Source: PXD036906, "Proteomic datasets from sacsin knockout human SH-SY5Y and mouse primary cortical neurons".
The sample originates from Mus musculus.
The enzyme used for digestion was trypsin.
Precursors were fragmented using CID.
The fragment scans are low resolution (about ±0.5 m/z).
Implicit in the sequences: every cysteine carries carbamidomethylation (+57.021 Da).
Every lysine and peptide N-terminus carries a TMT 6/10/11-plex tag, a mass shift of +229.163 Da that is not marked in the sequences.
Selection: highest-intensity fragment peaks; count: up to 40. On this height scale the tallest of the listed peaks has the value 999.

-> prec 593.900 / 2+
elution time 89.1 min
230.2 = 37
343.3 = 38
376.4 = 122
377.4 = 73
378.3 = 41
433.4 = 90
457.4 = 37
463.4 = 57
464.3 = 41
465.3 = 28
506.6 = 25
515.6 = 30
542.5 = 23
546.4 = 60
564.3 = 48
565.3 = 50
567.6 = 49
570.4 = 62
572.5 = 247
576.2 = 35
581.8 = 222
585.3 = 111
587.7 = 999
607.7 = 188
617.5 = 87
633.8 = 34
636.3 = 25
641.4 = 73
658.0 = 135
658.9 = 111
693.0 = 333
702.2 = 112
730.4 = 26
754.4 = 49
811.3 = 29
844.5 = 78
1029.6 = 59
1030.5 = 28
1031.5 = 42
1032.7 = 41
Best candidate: LNLAIGK
Confidence: 99%
Explained intensity: 17%
Backbone bonds with an ion: 6 of 6
Species: Mus musculus
Order taken from the database: none
Explained peaks: 343.3 b1, 376.4 y1, 433.4 y2, 457.4 b2, 542.5 a3, 546.4 y3, 570.4 b3, 617.5 y4, 641.4 b4, 844.5 y6